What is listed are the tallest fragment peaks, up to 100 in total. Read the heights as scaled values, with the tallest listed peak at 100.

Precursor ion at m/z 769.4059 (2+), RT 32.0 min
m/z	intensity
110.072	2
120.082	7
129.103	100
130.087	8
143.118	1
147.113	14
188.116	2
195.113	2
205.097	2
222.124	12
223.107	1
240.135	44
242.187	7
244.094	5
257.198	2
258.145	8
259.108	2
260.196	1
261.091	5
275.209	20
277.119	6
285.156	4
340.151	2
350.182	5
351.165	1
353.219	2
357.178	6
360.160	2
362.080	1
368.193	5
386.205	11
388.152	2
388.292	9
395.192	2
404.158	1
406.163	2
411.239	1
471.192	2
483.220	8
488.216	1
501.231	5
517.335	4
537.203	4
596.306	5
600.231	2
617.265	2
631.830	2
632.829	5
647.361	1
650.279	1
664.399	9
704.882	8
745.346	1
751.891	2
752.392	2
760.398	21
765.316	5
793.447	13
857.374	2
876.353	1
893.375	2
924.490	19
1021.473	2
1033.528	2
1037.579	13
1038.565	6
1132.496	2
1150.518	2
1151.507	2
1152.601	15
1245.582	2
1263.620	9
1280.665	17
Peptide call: EKQDLMEFEIKK
Est. probability: 99%
Could also be: n/a
Molecular formula: C68H112N16O22S | Explained intensity: 85% | Bond coverage: 11 of 11 | From protein: PH domain-containing protein DDB_G0275795 (DDB_G0275795, Q1ZXL0) | Position in protein: 496-507
Peak assignments: 120.082 (immonium F), 129.103 (y1-18), 130.087 (y1-17), 147.113 (y1), 240.135 (b2-18), 242.187 (internal IK), 244.094 (internal QD), 257.198 (y2-18), 258.145 (b2), 259.108 (internal EF-18), 261.091 (internal ME), 275.209 (y2), 277.119 (internal EF), 357.178 (internal QDL), 360.160 (internal DLM), 368.193 (b3-18), 386.205 (b3), 388.152 (internal EFE-18), 388.292 (y3), 406.163 (internal EFE), 483.220 (b4-18), 488.216 (internal QDLM), 501.231 (b4), 517.335 (y4), 537.203 (internal MEFE), 596.306 (b5-18), 631.830 (y10-18^2), 664.399 (y5), 704.882 (y11^2), 745.346 (b6), 760.398 (precursor-18^2), 793.447 (y6), 857.374 (b7-17), 924.490 (y7), 1021.473 (b8), 1037.579 (y8), 1132.496 (b9-18), 1150.518 (b9), 1152.601 (y9), 1245.582 (b10-18), 1263.620 (y10-17), 1280.665 (y10)

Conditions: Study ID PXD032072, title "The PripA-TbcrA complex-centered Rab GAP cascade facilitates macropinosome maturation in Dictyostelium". The sample derives from Dictyostelium discoideum. The digesting enzyme was trypsin. These are HCD spectra acquired on Q Exactive.